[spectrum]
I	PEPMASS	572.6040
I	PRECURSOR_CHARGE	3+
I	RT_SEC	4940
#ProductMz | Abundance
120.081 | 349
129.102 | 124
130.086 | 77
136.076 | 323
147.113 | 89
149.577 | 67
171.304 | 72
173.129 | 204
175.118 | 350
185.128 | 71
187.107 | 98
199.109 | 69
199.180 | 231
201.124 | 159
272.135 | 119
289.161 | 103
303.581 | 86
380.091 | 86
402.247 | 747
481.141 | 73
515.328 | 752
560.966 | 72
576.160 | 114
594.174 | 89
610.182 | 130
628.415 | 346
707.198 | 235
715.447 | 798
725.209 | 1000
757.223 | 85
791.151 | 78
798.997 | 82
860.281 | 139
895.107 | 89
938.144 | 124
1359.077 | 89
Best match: MPC(+47.98)TEDYLSLILNR, probability 80%
Measured neutral mass: 1714.790 Da
Explained peaks:
136.08	immonium Y
173.13	int LS-28
175.12	y_1
201.12	int LS
272.14	y_2-17
289.16	y_2
380.09	b_3
402.25	y_3
481.14	b_4
515.33	y_4
594.17	int PC(+47.98)TED
610.18	b_5
628.42	y_5
707.20	b_6-18
715.45	y_6
725.21	b_6

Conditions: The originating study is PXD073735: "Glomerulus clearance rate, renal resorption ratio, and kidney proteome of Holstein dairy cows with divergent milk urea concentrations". Sample from Bos taurus. The study asks why Holstein dairy cows with high milk urea concentrations have lower renal clearance of urea, uric acid and creatinine. It compares renal clearance and the kidney cortex and medulla proteome of 9 high-milk-urea cows with 9 low-milk-urea cows kept on the same diet. The sample: strain: German Holstein; material: kidney cortex and medulla; medium: total mixed ration, 15% crude protein. Digestion of the proteins employed trypsin. Instrument | Q Exactive HF.